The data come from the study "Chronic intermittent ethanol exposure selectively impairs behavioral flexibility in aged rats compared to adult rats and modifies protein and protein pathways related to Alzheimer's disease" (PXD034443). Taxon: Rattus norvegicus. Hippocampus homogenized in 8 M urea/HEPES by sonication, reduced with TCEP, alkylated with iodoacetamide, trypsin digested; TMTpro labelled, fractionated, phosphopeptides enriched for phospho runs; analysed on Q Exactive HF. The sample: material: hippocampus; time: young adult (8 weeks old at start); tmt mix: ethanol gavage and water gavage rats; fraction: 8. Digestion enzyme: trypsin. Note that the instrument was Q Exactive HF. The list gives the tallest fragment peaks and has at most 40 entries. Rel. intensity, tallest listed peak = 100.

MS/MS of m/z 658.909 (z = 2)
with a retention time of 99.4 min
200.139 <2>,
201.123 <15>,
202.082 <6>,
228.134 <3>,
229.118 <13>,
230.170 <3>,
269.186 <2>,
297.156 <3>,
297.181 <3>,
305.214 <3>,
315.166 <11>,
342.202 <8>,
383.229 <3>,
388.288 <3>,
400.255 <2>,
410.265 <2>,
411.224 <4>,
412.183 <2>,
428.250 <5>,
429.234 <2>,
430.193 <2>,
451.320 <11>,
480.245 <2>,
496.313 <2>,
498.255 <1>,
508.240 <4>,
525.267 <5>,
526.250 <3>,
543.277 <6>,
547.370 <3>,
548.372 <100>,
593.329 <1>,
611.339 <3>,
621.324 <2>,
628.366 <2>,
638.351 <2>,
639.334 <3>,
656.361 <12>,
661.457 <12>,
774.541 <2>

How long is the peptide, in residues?
A total of 9 residues.

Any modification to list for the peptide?
Yes, as follows: a TMTpro tag on K9.

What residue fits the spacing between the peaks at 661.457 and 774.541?
Gap 113.084: leucine or isoleucine (L/I), residue mass 113.084.

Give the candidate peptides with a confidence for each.
1. DILSNLIPK[+304.2071] 0.99

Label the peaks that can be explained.
200.139 = int NL-28; 201.123 = a2; 202.082 = int SN; 228.134 = int NL; 229.118 = b2; 297.156 = int LSN-18; 305.214 = intact tag; 315.166 = int LSN; 342.202 = b3; 411.224 = b4-18; 428.250 = int ILSN; 429.234 = b4; 451.320 = y1; 525.267 = b5-18; 526.250 = b5-17; 543.277 = b5; 548.372 = y2; 628.366 = a6; 638.351 = b6-18; 639.334 = b6-17; 656.361 = b6; 661.457 = y3; 774.541 = y4